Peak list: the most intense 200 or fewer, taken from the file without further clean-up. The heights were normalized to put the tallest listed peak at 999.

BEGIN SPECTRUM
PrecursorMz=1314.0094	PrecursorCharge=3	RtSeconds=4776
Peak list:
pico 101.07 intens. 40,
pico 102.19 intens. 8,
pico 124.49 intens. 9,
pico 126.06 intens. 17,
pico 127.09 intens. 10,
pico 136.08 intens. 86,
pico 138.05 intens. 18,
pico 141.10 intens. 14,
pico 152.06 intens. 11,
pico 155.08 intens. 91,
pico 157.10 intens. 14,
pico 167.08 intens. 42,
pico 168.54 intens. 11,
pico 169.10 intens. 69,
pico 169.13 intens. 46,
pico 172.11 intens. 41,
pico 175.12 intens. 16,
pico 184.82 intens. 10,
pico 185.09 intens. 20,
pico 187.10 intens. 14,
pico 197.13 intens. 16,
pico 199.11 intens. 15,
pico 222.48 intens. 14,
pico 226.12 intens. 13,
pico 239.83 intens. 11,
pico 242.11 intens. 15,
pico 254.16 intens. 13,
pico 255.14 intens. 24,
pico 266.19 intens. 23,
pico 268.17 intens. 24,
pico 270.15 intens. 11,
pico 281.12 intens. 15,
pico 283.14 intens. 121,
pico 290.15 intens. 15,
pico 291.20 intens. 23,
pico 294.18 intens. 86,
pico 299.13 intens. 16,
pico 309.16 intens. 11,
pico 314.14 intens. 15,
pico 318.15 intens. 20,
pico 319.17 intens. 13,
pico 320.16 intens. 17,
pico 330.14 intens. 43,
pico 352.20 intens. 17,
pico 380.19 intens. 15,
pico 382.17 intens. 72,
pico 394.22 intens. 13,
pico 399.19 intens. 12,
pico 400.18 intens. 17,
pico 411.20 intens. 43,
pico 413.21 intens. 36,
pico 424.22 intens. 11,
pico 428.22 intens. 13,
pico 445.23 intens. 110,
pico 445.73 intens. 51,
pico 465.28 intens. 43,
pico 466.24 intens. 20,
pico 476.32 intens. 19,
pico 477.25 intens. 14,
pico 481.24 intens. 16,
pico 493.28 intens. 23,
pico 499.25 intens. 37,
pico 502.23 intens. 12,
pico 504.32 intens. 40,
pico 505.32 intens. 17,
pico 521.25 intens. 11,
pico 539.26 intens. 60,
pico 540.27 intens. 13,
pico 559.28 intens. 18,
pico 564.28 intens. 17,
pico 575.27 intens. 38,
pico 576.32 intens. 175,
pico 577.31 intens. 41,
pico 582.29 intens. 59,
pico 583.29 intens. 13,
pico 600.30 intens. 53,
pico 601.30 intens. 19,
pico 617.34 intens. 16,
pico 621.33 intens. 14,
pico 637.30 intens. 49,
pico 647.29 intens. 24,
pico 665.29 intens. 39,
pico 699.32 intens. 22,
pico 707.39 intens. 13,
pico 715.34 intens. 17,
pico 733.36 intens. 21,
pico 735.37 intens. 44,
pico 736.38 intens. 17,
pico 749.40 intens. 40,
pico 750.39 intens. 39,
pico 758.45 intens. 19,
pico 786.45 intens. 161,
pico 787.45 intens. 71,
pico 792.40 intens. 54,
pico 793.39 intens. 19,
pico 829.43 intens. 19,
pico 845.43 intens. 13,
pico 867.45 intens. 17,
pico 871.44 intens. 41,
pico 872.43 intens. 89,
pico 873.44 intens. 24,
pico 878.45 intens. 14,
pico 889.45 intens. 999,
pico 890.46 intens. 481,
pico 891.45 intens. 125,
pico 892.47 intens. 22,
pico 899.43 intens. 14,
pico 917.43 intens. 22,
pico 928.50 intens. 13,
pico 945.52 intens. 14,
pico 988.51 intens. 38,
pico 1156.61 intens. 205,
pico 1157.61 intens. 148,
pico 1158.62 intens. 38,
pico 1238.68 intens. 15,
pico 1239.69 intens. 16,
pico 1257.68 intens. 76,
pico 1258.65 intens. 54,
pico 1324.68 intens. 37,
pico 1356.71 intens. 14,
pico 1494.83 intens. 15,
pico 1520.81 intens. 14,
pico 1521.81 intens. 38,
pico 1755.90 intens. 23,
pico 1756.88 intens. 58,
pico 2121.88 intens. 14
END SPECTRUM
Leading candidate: PGQPPVPLPGQQQPVPSYPGYPGSGTVTPAVPPTQFGSR
Certainty: very likely, 90%
Modifications: none | Molecular formula: C180H271N47O53 | Calculated monoisotopic mass: 3938.9955 Da | Precursor error: +2.7 ppm | Matched intensity: 73% | Bond coverage: 17 of 38 | Protein's organism: Homo sapiens | Neutral mass: 3939.006 Da | Order not shown by the fragments: P1-G2, P7-L8, P9-Q13, P14-V15, P16-Y21, P22-T26, V27-T28, P29-A30, P33-Q35, G37-S38
Annotated peaks: 889.45 (y8+) | 890.46 (y8+ 13C) | 1156.61 (y11+) | 576.32 (b6+) | 786.45 (b8+) | 1157.61 (y11+ 13C) | 891.45 (y8+ 13C2) | 283.14 (b3+) | 445.23 (y8++) | 155.08 (b2+) | 872.43 (y8-NH3+) | 294.18 (internal PPV) | 136.08 (Y immonium) | 169.10 (internal PA) | 539.26 (internal PGQQQ) | 792.40 (y7+) | 445.73 (y8++ 13C) | 169.13 (internal PV-CO) | 411.20 (internal PGQQ) | 167.08 (internal PS-H2O) | 577.31 (b6+ 13C) | 871.44 (y8-H2O+) | 101.07 (Q immonium) | 504.32 (internal PPVPL) | 749.40 (y15-NH3++) | 665.29 (internal PSYPGY) | 988.51 (y9+) | 1158.62 (y11+ 13C2) | 499.25 (internal PGSGTV) | 1324.68 (b13+) | 255.14 (a3+) | 268.17 (internal LPG) | 873.44 (y8-NH3+ 13C) | 1755.90 (y18+) | 493.28 (internal PLPGQ) | 185.09 (internal PS) | 466.24 (y4+) | 318.15 (internal YPG) | 793.39 (y7+ 13C) | 758.45 (a8+) | 559.28 (b6-NH3+) | 352.20 (a4+) | 505.32 (internal PPVPL 13C) | 400.18 (internal PGSGT) | 197.13 (internal PV) | 299.13 (internal PGSG) | 175.12 (y1+) | 199.11 (internal TP) | 380.19 (b4+) | 242.11 (internal PGS) | 477.25 (b5+) | 157.10 (internal PS-CO) | 878.45 (y18++) | 1356.71 (y13+) | 141.10 (internal PA-CO) | 621.33 (internal PLPGQQ) | 1520.81 (b15+) | 319.17 (y3+) | 226.12 (internal QP) | 502.23 (internal PSYPG) | 424.22 (internal PPTQ) | 270.15 (internal TPA) | 127.09 (a2+)

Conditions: The sample originates from Homo sapiens. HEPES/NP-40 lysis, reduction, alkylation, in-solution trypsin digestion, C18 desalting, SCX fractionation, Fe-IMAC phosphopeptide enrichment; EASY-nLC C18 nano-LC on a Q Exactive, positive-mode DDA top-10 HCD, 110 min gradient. Experimental condition: material: primary macrophages; treatment: influenza A virus infection (H3N2 Udorn); time: 6 h; extract: phosphopeptide enrichment (iron affinity); method: Q Exactive positive DDA top10 HCD, 110 min gradient. Spectra were acquired by HCD fragmentation.